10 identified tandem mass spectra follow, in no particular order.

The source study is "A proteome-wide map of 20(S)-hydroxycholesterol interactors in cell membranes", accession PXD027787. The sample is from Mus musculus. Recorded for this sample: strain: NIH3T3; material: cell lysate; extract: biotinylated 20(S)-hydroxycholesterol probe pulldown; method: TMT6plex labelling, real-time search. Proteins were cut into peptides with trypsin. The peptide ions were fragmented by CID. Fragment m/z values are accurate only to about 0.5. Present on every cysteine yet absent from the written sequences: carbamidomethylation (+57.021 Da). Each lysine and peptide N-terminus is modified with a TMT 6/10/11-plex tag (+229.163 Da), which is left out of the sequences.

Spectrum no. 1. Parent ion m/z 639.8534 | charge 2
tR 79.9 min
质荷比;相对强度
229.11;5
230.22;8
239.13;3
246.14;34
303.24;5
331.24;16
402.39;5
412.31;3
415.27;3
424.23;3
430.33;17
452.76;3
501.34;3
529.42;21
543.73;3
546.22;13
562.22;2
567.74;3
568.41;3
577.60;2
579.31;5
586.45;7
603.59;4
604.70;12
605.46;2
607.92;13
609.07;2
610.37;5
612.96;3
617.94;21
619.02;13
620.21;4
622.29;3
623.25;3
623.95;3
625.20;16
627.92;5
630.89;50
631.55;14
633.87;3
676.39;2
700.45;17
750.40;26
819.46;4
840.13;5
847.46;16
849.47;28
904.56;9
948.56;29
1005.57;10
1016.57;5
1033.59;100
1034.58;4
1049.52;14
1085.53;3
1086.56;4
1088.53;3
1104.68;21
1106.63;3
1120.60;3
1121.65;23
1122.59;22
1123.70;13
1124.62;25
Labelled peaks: 1033.59 -> b8 | 630.89 -> prec-H2O(2+) | 246.14 -> y2 | 948.56 -> y9 | 849.47 -> y8 | 750.40 -> y7 | 1104.68 -> b9 | 529.42 -> b3 | 430.33 -> b2 | 700.45 -> b5 | 331.24 -> b1 | 847.46 -> b6 | 1005.57 -> a8 | 904.56 -> b7 | 586.45 -> b4 | 303.24 -> a1 | 579.31 -> y5 | 1016.57 -> b8-NH3 | 229.11 -> y2-NH3 | 402.39 -> a2 | 1086.56 -> b9-H2O | 1034.58 -> b8 isotope | 501.34 -> a3 | 412.31 -> b2-H2O | 568.41 -> b4-H2O | 415.27 -> y4-NH3 | 562.22 -> y5-NH3 | 676.39 -> y6-NH3
Best hit: TVVGNFGEAR, probability 99%
Mods: only the fixed ones
Monoisotopic mass: 1277.6931 Da
Precursor error: -0.7 ppm
Matched intensity: 61%
Taxon: Mus musculus

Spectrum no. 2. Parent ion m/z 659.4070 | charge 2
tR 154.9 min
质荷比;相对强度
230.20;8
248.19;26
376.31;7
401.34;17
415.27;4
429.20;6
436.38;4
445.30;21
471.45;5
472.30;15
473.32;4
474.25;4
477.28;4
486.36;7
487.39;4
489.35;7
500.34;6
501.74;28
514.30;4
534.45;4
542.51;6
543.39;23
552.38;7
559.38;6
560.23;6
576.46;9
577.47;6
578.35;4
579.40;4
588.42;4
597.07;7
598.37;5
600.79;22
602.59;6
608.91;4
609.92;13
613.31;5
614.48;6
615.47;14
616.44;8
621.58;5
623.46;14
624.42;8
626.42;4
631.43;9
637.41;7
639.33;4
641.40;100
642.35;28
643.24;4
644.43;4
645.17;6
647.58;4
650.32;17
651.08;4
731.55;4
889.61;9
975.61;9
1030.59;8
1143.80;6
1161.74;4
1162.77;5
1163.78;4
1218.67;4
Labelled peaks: 543.39 -> b3 | 650.32 -> prec-H2O(2+) | 401.34 -> y3 | 889.61 -> a6 | 975.61 -> y8 | 1030.59 -> b7 | 1143.80 -> b8 | 731.55 -> b5
Best hit: LTVSTWLLR, probability 90%
Mods: only the fixed ones
Monoisotopic mass: 1316.8019 Da
Precursor error: -1.9 ppm
Matched intensity: 15%
Taxon: Mus musculus

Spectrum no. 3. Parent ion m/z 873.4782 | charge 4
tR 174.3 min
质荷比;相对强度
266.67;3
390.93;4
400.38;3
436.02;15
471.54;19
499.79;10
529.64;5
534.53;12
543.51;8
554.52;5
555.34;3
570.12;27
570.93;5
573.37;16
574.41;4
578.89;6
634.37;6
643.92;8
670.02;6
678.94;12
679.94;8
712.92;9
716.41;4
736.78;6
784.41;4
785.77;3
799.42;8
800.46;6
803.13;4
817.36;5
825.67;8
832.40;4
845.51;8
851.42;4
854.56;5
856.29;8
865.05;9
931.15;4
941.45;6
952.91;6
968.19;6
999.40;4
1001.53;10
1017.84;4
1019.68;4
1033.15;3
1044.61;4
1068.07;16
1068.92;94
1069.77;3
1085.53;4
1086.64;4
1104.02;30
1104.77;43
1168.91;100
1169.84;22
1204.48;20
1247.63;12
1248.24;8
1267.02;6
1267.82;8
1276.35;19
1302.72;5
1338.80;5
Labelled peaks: 1104.02 -> y17(2+) | 471.54 -> b9(2+) | 573.37 -> b5 | 1068.07 -> y16(2+) | 436.02 -> b8(2+) | 678.94 -> b14(2+) | 1247.63 -> y20(2+) | 499.79 -> b10(2+) | 799.42 -> b7 | 941.45 -> b9 | 574.41 -> b5 isotope | 1085.53 -> b11 | 1019.68 -> y15(2+) | 266.67 -> y2(2+)
Best hit: AGGSAPEAAGSAEAPLQYSLLLQYLVGDKR, probability 90%
Mods: only the fixed ones
Monoisotopic mass: 3489.8873 Da
Precursor error: -1.0 ppm
Matched intensity: 22%
Taxon: Mus musculus

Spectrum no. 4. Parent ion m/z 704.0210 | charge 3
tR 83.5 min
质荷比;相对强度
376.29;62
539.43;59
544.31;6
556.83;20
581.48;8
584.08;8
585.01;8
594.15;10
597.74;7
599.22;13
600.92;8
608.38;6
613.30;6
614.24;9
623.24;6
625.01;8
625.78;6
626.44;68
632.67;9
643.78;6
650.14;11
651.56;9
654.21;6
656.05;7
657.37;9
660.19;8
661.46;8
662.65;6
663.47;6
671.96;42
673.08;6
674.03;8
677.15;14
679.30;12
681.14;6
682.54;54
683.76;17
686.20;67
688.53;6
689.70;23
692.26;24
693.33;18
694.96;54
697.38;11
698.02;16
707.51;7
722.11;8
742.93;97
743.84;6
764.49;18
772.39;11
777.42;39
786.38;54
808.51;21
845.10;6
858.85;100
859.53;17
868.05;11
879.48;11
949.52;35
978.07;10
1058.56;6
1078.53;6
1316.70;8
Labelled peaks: 858.85 -> b14-H2O(2+) | 742.93 -> b12(2+) | 626.44 -> y3 | 376.29 -> y1 | 539.43 -> y2 | 786.38 -> b13(2+) | 671.96 -> b10(2+) | 777.42 -> b13-H2O(2+) | 949.52 -> b7 | 556.83 -> b8(2+) | 764.49 -> b5 | 697.38 -> y4 | 868.05 -> b14(2+) | 594.15 -> b3 | 614.24 -> b9(2+) | 581.48 -> y8(2+) | 674.03 -> y10(2+) | 707.51 -> b11(2+) | 608.38 -> y3-H2O
Best hit: NSYVAGQYDDAASYK, probability 99%
Mods: only the fixed ones
Monoisotopic mass: 2109.0420 Da
Precursor error: -0.4 ppm
Matched intensity: 53%
Taxon: Mus musculus

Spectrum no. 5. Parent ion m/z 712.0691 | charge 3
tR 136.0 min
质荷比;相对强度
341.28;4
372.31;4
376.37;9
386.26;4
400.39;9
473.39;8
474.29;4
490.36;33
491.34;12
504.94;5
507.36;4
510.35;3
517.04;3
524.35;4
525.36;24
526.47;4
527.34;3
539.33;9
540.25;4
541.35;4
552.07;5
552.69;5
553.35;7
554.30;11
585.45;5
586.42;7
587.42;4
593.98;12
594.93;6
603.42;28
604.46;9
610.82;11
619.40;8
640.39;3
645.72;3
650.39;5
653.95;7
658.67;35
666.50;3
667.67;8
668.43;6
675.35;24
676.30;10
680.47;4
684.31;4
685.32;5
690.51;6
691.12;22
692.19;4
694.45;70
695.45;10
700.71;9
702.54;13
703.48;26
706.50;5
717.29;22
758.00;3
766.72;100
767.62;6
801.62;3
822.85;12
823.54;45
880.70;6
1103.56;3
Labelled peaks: 766.72 -> b12(2+) | 658.67 -> b10-H2O(2+) | 490.36 -> y2 or b2 | 603.42 -> y3 | 717.29 -> b11(2+) | 702.54 -> y4 | 593.98 -> b9-H2O(2+) | 822.85 -> y13(2+) or b13(2+) | 604.46 -> y3 isotope | 376.37 -> y1 | 667.67 -> b10(2+) | 586.42 -> y3-NH3 | 585.45 -> y3-H2O | 552.07 -> y8(2+) | 1103.56 -> b8 | 666.50 -> y10(2+) | 801.62 -> y5
Best hit: IFQANNDATEVVLNK, probability 90%
Mods: only the fixed ones
Monoisotopic mass: 2133.1836 Da
Precursor error: +0.9 ppm
Matched intensity: 41%
Taxon: Mus musculus

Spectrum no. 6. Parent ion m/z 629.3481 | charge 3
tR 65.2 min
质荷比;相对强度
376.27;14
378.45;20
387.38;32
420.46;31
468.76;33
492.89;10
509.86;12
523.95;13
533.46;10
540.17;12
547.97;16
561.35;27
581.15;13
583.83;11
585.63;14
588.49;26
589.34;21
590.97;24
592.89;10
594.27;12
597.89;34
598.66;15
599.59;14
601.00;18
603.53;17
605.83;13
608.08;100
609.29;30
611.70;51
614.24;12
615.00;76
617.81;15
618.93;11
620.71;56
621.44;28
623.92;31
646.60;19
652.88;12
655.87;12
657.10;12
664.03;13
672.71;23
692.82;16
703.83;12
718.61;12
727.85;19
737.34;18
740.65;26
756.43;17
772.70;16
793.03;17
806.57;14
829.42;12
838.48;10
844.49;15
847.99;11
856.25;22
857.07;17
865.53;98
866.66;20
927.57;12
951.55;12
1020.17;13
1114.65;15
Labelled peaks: 608.08 -> y12(2+) | 387.38 -> b5(2+) | 588.49 -> y6 | 772.70 -> y15(2+) | 844.49 -> b6
Best hit: IAEETAVAQRPGGTTR, probability 90%
Mods: only the fixed ones
Monoisotopic mass: 1885.0220 Da
Precursor error: +0.2 ppm
Matched intensity: 13%
Taxon: Mus musculus

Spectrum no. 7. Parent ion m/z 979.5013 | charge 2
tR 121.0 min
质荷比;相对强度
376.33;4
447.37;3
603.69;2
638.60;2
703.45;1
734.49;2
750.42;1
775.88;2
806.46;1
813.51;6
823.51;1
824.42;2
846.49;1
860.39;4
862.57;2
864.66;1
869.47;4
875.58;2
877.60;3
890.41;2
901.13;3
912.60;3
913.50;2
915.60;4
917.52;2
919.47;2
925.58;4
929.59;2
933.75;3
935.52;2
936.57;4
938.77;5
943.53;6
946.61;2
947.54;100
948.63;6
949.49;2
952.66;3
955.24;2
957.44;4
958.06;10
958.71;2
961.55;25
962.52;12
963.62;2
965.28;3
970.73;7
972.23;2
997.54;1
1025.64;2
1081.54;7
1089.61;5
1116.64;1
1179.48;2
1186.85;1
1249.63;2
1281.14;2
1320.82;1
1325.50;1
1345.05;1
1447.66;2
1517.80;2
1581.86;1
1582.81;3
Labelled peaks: 970.73 -> prec-H2O(2+) | 1081.54 -> b7 | 1089.61 -> y8 | 869.47 -> b5 | 376.33 -> y1 | 1582.81 -> b12 | 447.37 -> y2 | 877.60 -> y6 | 1249.63 -> y9
Best hit: FTCACPDGM[+15.9949]LLAK, probability 90%
Mods: oxidation on M9
Monoisotopic mass: 1956.9877 Da
Precursor error: +0.2 ppm
Matched intensity: 12%
Taxon: Mus musculus

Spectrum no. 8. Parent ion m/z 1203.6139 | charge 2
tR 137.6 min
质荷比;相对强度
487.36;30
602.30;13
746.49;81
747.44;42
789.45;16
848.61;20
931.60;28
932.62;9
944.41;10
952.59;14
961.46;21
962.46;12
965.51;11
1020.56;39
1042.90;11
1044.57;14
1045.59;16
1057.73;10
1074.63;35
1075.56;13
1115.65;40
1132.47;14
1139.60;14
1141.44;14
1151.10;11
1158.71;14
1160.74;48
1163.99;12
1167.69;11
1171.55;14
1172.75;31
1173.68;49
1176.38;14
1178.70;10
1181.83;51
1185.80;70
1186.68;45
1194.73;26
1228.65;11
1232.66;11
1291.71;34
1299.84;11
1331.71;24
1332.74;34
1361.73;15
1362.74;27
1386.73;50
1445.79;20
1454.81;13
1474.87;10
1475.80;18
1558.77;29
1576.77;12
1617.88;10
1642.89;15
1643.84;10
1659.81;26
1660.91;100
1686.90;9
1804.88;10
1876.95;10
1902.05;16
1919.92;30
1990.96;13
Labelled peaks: 1386.73 -> y9 | 1115.65 -> y6 | 1020.56 -> b7 | 1291.71 -> b10 | 1558.77 -> y11 | 1194.73 -> prec-H2O(2+) | 848.61 -> b5 | 789.45 -> y4 | 952.59 -> y5 | 1454.81 -> b11 | 1299.84 -> y8 | 1228.65 -> y7 | 1617.88 -> b12 | 1178.70 -> b9 | 1686.90 -> y12
Best hit: EITFQGDSAIYYSYYK, probability 95%
Mods: only the fixed ones
Monoisotopic mass: 2405.2197 Da
Precursor error: -2.7 ppm
Matched intensity: 22%
Taxon: Mus musculus

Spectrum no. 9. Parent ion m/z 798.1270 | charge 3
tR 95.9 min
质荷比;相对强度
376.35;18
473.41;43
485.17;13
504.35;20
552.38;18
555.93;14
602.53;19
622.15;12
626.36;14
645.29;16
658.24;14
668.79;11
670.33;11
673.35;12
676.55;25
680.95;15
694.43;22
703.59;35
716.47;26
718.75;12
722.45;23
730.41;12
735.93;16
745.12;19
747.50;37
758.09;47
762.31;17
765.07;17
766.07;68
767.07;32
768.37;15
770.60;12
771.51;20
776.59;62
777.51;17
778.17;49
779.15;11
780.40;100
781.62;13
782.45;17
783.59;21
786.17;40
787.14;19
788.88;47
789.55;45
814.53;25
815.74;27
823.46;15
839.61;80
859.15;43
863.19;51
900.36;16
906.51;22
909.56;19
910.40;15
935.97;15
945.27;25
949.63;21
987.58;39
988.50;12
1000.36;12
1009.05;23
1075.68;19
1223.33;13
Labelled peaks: 758.09 -> b11-H2O(2+) or y13-H2O(2+) | 859.15 -> b13(2+) | 747.50 -> y5 | 716.47 -> b10(2+) | 676.55 -> y4 | 945.27 -> b15(2+) | 1009.05 -> b16(2+) | 504.35 -> y2 | 909.56 -> b14(2+) | 376.35 -> y1 | 552.38 -> y9(2+) or b6(2+) | 645.29 -> y11(2+) or b8(2+) | 680.95 -> b9(2+) | 823.46 -> b12(2+) | 626.36 -> b2-H2O | 730.41 -> y5-NH3
Best hit: KGSEQDSVAATLATAQK, probability 99%
Mods: only the fixed ones
Monoisotopic mass: 2391.3578 Da
Precursor error: +0.6 ppm
Matched intensity: 23%
Taxon: Mus musculus

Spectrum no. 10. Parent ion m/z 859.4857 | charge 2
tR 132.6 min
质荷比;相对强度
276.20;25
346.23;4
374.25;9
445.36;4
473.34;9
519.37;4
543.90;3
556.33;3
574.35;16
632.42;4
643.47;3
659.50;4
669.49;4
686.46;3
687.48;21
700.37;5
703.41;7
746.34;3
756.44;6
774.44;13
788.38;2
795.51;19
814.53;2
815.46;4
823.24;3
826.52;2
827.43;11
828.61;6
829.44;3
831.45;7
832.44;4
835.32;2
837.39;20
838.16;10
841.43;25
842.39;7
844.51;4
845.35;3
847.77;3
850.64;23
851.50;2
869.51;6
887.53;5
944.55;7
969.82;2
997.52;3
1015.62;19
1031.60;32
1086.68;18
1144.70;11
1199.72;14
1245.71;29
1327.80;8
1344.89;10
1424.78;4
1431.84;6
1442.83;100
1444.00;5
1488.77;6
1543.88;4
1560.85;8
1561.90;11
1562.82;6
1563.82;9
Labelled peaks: 1442.83 -> b12 | 1031.60 -> y9 | 1245.71 -> y11 | 276.20 -> y2 | 850.64 -> prec-H2O(2+) | 687.48 -> b5 | 1015.62 -> b8 | 1086.68 -> b9 | 574.35 -> b4 | 1199.72 -> b10 | 774.44 -> b6 | 1144.70 -> y10 | 1344.89 -> y12 | 374.25 -> b2 | 473.34 -> b3 | 1327.80 -> b11 | 831.45 -> y7 | 944.55 -> y8 | 703.41 -> y6 | 756.44 -> b6-H2O | 869.51 -> b7-H2O | 1431.84 -> y13 | 887.53 -> b7 | 1444.00 -> b12 isotope | 445.36 -> a3 | 632.42 -> y5 | 1543.88 -> b13 | 669.49 -> b5-H2O | 659.50 -> a5 | 346.23 -> a2 | 832.44 -> y7 isotope | 519.37 -> y4 | 1424.78 -> b12-H2O | 556.33 -> b4-H2O | 997.52 -> b8-H2O | 686.46 -> y6-NH3
Best hit: GSVTISLQALQDTR, probability 99%
Mods: only the fixed ones
Monoisotopic mass: 1716.9573 Da
Precursor error: -0.3 ppm
Matched intensity: 71%
Taxon: Mus musculus